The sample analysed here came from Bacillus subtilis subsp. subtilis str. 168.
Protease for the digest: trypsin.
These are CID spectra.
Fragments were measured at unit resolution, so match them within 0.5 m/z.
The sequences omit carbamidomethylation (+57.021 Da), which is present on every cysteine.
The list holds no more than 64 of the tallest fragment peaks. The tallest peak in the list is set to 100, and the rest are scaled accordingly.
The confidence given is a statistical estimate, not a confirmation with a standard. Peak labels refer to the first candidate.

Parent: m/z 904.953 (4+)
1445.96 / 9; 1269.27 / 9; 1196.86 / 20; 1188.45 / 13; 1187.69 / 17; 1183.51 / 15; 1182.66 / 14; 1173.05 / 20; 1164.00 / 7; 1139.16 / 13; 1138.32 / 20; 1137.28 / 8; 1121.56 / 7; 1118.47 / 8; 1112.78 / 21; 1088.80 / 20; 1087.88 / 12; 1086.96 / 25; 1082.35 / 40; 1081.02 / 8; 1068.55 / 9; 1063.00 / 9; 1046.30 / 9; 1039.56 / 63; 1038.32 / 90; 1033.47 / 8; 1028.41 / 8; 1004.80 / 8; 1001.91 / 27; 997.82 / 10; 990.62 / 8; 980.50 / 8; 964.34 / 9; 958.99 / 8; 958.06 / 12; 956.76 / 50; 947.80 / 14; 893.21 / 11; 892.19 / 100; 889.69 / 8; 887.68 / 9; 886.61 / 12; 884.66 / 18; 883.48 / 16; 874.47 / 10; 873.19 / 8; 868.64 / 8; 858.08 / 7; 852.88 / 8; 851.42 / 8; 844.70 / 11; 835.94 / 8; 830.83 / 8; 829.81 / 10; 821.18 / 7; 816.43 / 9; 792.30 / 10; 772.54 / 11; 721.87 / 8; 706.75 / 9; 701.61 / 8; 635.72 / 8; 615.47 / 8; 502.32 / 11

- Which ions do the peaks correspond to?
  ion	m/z
y4	502.32
y5 +L	615.47
y15++	892.19
y16++ +E	956.76
y17++ +Y	1038.32
y18++ +T	1088.80
y20++ +DT	1196.86
y21+++ +L	835.94
b8	884.66
b10 +LD	1112.78
b20++	1182.66
b21+++ +P	821.18
b28+++	1082.35
b9-NH3	980.50

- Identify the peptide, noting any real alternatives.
  KVLLDDAELDLDTTYEPFERPLGEELLEPTR - 99%

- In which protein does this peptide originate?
  Phosphoribosylformylglycinamidine cyclo-ligase (purM, P12043), residues 196 to 226.

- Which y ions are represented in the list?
  y4, y5, y15, y16, y17, y18, y20 and y21.

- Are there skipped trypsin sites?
  Yes: after K1 (1 in all).

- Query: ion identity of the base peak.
  What appears at m/z 892.19 is y15++, namely the last 15 residues (PFERPLGEELLEPTR), charge 2+.